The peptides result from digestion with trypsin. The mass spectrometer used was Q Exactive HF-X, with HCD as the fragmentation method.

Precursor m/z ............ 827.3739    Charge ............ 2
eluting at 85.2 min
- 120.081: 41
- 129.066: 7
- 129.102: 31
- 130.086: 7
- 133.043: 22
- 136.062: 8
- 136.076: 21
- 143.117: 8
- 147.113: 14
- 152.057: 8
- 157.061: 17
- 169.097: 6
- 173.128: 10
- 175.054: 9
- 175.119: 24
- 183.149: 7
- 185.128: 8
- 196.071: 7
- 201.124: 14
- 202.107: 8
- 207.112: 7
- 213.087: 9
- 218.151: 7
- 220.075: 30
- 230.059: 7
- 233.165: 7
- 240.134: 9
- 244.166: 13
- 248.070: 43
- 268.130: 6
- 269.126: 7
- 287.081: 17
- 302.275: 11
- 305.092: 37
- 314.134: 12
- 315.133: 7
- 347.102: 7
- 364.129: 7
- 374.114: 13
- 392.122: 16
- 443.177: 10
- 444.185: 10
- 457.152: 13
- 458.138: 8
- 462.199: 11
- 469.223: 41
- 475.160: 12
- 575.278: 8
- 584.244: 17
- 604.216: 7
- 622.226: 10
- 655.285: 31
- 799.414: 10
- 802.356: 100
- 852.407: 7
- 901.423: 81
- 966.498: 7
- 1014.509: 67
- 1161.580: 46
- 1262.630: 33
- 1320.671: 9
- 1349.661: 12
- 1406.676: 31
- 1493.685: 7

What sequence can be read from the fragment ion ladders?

With a charge of 2+, the precursor at m/z 827.3739 amounts to 1652.733 Da as a neutral molecule.

y series (read from the C-terminus; start 19.018, water plus a proton):
y1 175.119: +156.101 = R
y3 469.223: +294.104 = possibly F + M(+15.99), or M + Y (order not shown)
y4 584.244: +115.021 = D
y5 655.285: +71.041 = A
y6 802.356: +147.071 = F
y7 901.423: +99.067 = V
y8 1014.509: +113.086 = L/I
y9 1161.580: +147.071 = F
y10 1262.630: +101.050 = T
y11 1349.661: +87.031 = S
y12 1406.676: +57.015 = G
Remainder from the last y ion to MH+: 247.06 = possibly C(+57.02) + S (order not shown)

Reading from the N-terminal end, the b series starts at a proton (1.007):
b2 248.070: +247.063 = possibly C(+57.02) + S (order not shown)
b3 305.092: +57.022 = G
b4 392.122: +87.030 = S

What the steps support is [247.063]GSTFLVFAD[294.104]R; they leave the rest open. L = Leu or Ile.

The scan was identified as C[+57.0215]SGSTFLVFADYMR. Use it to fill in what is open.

- C[+57.0215]S: calculated 247.063, observed 247.063
- YM: calculated 294.104, observed 294.104
The peptide's calculated mass is 1652.733 Da.

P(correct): 99%
Peak labels:
120.081,Imm-F
133.043,a1
136.076,Imm-Y
175.119,y1
220.075,a2
230.059,b2-18
248.070,b2
287.081,b3-18
305.092,b3
364.129,a4
374.114,b4-18
392.122,b4
469.223,y3
475.160,b5-18
584.244,y4
622.226,b6-18
655.285,y5
802.356,y6
901.423,y7
1014.509,y8
1161.580,y9
1262.630,y10
1349.661,y11
1406.676,y12